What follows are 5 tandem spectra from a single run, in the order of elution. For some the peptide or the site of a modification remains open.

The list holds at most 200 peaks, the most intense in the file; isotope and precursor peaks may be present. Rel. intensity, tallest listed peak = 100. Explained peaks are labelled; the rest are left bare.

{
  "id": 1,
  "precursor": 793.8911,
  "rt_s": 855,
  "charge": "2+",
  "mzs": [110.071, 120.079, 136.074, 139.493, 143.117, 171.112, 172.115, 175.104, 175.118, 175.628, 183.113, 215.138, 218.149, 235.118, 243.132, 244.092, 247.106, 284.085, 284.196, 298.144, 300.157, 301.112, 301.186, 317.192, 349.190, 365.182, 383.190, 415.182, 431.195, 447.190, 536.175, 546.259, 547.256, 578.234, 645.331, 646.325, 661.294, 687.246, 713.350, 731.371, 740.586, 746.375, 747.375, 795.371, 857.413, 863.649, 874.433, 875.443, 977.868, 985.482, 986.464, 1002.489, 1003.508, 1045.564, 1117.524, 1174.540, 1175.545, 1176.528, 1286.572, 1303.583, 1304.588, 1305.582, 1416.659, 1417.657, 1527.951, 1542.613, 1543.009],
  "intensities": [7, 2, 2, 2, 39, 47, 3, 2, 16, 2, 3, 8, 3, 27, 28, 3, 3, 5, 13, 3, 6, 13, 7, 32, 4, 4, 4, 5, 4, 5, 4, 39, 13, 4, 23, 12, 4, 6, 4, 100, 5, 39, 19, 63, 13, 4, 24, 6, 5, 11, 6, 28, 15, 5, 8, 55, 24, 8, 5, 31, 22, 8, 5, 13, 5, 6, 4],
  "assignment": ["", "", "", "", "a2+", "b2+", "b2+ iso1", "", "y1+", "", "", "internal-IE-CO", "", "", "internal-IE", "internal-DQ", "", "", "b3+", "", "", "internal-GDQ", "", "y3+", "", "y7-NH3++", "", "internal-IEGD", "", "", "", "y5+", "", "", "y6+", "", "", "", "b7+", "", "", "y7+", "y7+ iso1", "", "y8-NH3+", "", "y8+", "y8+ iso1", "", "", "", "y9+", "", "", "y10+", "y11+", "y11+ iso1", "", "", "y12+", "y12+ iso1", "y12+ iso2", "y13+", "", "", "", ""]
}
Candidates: {"AVIEGDQQTVNDAAR": 0.99}
Measured neutral mass: 1585.768 Da

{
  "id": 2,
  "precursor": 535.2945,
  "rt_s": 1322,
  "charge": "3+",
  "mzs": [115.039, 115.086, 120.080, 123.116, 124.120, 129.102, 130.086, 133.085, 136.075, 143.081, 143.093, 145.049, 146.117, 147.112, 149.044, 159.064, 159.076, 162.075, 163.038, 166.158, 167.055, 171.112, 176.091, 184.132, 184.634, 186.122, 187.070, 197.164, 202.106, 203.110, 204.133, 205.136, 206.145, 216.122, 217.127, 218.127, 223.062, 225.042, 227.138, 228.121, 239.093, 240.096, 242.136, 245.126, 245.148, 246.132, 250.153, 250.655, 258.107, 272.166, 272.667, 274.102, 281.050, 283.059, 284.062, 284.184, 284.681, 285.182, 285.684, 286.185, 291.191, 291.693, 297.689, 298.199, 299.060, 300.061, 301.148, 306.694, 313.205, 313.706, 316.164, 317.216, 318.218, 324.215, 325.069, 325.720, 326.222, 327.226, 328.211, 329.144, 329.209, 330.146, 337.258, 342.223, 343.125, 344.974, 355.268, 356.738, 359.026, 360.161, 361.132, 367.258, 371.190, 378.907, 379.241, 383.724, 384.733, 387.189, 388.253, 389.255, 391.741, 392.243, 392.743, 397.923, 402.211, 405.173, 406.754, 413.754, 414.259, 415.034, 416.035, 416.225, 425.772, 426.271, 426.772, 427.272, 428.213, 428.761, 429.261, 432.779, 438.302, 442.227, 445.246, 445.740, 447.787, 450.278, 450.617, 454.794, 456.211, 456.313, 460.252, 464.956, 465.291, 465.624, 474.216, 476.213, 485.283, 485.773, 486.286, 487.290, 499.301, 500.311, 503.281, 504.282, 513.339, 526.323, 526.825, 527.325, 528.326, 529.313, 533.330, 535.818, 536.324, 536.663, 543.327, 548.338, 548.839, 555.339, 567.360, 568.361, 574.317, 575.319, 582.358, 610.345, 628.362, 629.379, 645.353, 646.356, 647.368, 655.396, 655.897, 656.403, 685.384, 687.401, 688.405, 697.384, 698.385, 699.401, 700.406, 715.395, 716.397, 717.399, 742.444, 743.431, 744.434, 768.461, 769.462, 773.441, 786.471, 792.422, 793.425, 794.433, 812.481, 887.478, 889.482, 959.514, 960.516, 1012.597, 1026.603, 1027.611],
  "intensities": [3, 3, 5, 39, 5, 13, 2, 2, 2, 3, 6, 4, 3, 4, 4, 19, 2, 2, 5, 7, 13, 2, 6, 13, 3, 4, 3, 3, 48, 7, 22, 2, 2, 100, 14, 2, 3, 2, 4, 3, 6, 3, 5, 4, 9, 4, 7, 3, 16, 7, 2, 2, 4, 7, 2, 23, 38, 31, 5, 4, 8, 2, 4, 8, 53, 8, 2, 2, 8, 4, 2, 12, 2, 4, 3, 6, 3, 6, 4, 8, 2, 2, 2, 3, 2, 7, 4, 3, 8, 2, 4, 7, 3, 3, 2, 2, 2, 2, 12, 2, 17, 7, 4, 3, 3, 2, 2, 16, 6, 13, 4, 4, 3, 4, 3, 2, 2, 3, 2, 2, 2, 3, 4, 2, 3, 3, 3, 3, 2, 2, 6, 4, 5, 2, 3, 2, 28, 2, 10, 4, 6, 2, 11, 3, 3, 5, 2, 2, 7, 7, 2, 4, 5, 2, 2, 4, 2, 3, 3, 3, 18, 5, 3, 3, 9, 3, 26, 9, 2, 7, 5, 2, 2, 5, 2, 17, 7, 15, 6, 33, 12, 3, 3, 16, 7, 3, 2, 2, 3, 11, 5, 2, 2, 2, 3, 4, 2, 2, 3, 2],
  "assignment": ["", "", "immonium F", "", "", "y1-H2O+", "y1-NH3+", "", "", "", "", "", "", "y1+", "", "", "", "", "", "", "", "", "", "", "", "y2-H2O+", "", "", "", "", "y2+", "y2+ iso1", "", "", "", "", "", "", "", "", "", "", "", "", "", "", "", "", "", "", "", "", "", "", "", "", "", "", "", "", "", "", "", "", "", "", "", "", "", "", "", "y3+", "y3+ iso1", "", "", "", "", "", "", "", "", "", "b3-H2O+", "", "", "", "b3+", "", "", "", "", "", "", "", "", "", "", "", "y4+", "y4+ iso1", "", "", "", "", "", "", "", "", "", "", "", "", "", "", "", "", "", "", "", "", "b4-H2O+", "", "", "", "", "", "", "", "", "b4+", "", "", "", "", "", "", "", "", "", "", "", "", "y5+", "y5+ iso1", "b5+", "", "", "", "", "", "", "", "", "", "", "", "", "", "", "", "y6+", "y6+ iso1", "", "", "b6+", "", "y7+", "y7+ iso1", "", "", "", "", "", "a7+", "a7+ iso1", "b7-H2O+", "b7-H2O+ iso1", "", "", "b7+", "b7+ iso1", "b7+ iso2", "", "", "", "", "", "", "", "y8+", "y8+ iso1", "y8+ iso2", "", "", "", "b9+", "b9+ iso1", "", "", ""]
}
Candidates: {"KLLTGDSPFAAN[Deamidated]ALGK": 0.99}
Measured neutral mass: 1602.862 Da

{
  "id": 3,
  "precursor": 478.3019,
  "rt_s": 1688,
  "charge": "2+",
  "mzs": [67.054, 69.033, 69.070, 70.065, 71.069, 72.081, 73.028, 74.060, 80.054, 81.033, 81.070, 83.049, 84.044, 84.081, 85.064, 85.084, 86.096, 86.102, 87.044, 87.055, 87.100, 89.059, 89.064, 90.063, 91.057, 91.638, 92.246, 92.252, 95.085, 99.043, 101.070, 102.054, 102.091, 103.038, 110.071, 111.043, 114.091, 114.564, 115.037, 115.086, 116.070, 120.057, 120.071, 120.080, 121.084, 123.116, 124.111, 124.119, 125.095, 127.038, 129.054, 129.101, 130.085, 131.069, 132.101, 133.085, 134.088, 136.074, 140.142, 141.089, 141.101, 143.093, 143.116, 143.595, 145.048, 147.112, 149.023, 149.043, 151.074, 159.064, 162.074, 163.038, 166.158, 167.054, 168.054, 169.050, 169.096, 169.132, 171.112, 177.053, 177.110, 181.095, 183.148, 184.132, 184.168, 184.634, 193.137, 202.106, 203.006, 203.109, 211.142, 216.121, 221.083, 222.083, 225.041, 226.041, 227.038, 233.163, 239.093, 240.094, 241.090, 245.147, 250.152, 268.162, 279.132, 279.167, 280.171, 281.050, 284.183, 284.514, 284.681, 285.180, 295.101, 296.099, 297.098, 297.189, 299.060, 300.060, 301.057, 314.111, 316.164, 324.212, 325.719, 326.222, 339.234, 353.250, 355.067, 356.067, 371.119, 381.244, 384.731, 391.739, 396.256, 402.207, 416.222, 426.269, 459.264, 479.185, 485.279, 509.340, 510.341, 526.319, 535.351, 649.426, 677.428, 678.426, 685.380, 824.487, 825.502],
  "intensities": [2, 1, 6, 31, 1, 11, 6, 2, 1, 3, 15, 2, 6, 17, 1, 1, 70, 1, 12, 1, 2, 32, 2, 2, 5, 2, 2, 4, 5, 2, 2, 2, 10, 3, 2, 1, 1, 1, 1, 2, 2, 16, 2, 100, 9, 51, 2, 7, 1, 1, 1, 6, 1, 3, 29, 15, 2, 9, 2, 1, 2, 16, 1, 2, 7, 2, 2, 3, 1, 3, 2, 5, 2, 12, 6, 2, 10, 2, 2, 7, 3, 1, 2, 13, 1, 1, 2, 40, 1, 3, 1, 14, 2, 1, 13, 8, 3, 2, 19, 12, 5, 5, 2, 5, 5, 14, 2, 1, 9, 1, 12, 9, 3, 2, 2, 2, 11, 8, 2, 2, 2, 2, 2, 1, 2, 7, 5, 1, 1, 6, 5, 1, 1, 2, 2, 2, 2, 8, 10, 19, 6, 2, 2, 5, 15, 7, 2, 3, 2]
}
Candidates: unassigned
Measured neutral mass: 954.589 Da

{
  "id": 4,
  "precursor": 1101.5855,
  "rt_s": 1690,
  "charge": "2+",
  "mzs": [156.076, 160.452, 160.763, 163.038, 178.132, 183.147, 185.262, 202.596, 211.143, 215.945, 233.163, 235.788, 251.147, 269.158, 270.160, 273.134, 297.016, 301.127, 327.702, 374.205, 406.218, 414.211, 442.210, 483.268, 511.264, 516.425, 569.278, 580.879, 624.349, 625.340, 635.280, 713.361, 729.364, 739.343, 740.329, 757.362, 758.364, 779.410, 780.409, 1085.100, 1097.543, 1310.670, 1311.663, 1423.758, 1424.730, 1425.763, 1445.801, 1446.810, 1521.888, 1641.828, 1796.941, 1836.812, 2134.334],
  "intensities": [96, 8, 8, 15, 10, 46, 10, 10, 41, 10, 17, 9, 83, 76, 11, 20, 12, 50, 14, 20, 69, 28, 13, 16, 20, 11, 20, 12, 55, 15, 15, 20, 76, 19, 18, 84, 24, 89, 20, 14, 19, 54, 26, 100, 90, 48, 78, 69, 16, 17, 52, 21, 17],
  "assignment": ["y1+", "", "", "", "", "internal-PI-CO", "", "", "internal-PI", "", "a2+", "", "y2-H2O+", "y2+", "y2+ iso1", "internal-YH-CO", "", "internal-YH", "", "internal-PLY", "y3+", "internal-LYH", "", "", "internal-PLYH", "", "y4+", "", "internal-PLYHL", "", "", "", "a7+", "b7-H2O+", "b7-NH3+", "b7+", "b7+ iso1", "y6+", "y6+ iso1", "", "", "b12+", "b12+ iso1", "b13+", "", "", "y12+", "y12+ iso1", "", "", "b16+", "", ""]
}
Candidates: {"LFSTGNHPIETLLPLYHLH": 0.90}
Measured neutral mass: 2201.156 Da

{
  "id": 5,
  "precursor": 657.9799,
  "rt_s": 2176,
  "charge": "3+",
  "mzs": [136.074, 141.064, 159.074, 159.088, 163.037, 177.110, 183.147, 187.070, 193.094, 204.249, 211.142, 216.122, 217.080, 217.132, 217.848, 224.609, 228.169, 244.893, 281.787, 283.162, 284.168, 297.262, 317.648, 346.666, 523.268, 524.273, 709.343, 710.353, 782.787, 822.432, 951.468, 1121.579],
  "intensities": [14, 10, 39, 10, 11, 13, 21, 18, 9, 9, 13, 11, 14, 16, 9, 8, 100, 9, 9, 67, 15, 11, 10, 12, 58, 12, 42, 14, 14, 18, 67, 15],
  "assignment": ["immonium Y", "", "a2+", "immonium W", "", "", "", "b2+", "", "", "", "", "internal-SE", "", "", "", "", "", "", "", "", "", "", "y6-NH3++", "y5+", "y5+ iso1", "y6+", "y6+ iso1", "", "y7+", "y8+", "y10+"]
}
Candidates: {"DASELGYDGIEIWGGRPH": 0.90}
Measured neutral mass: 1970.918 Da

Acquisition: Enzyme: trypsin. These are HCD spectra.